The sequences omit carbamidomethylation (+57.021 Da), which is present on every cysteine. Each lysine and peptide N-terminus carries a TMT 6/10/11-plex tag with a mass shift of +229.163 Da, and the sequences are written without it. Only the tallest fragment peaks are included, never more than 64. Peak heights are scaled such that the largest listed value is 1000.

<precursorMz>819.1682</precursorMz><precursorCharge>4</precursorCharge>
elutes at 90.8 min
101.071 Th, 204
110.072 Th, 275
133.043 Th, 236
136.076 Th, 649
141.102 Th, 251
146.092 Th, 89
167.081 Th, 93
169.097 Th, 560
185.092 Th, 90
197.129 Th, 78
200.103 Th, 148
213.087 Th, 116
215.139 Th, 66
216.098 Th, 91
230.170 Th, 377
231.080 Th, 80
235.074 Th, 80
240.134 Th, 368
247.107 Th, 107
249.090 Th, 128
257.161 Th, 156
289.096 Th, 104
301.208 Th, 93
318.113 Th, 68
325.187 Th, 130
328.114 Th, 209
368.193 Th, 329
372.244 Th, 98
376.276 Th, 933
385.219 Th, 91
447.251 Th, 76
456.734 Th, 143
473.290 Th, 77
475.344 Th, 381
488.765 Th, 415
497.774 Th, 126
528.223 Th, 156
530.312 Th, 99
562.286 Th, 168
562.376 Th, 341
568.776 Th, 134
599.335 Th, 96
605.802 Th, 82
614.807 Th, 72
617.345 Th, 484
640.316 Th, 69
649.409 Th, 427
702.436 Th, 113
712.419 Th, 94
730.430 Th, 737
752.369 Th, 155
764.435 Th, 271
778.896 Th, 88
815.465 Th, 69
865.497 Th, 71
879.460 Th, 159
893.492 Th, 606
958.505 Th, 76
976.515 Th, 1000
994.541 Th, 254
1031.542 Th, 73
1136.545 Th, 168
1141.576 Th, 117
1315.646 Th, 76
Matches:
#1 AATGSLYTM[Oxidation]SSQLTLPAAQCPDDSSVK, probability 0.99
Chemical formula: C133[13C]8H231N33[15N]2O49S2
Calculated mass: 3272.6310 Da
Precursor error: +3.9 ppm
Matched intensity: 86%
Bond coverage: 19 of 26
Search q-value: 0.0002
Precursor neutral mass: 3272.644 Da
Residues whose order the peaks leave open: Q12-L15, P16-Q19
Peaks accounted for:
976.52  y7+
376.28  y1+
730.43  b6+
136.08  Imm-Y
893.49  b7+
169.10  int PA
617.35  b5+
649.41  y4+
488.77  y7++
475.34  y2+
230.17  whole tag
240.13  int PAA
562.38  y3+
368.19  int PAAQ
764.44  y5+
994.54  b8+
141.10  int PA-CO
133.04  Imm-C(cam)
328.11  int PDD
101.07  Imm-Q
1136.55  y8+
879.46  y6+
528.22  int PAAQC
752.37  y12++
200.10  int AQ
568.78  y8++
249.09  int TM[Oxidation]
1141.58  b9+
213.09  int PD
702.44  a6+
289.10  int QC
530.31  b4+
372.24  b2+
599.34  b5-H2O+
712.42  b6-H2O+
301.21  b1+
216.10  int SQ
185.09  int PD-CO
235.07  int M[Oxidation]S
231.08  int TM[Oxidation]-H2O
197.13  int LT-H2O
473.29  b3+
958.51  y7-H2O+
1315.65  b11+
865.50  a7+
215.14  int LT

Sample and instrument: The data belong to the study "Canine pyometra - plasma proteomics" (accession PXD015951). Organism of origin: Canis lupus familiaris. The sample: material: blood plasma. The digesting enzyme was trypsin. The measurements were made on Q Exactive Plus.